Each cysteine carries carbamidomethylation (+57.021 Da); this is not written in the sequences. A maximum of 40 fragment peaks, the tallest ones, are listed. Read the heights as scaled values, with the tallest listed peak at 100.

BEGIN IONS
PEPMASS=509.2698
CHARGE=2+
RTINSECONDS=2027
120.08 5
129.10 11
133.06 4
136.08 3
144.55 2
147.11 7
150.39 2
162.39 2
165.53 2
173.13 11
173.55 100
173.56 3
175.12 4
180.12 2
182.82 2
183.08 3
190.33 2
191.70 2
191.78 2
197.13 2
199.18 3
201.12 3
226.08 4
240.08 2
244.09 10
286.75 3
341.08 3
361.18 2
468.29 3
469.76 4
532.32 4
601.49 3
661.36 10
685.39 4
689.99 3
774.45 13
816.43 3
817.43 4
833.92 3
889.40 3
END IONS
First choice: DQLEQTKR
Certainty: strong, 95%
Other candidates: none
Mass error: -0.0 ppm
Matched intensity: 17%
Bonds covered: 4 of 7
Protein: Myosin-9 (Myh9, Q8VDD5)
Location: 1203-1210
Neutral mass: 1016.525 Da
Labelled peaks: 175.12 -> y1, 226.08 -> b2-H2O, 244.09 -> b2, 532.32 -> y4, 661.36 -> y5, 774.45 -> y6

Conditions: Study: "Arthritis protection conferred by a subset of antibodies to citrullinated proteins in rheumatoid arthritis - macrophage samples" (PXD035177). The sample derives from Mus musculus. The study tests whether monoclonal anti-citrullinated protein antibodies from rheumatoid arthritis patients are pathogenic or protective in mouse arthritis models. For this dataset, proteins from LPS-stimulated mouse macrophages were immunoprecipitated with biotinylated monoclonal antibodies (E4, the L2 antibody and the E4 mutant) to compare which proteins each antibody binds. Recorded for this sample: material: macrophage protein extract; treatment: LPS stimulation overnight; dose: 500 ng/ml LPS; extract: immunoprecipitation with biotinylated monoclonal antibody. Enzyme: trypsin. Tandem mass spectra were obtained on Orbitrap Fusion Lumos by means of HCD fragmentation.